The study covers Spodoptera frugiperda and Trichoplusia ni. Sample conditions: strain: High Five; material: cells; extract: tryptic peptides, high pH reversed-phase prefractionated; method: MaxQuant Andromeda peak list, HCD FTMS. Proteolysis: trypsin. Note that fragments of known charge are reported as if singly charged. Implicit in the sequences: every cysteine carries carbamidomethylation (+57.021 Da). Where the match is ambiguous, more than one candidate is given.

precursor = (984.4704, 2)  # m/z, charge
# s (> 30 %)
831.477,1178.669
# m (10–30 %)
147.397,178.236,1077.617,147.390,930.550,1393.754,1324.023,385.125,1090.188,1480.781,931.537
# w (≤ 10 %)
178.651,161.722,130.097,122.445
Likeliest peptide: AGDEDSSQTFVPFIAEVR
Posterior probability: 80%
Close rivals: SGDEDASQTFVPFIAEVR [10%]
The evidence is split between these peptides.
Peak identities, taking the likeliest candidate: y7 831.477, y10 1178.669, y9 1077.617, y8 930.550, y12 1393.754, y13 1480.781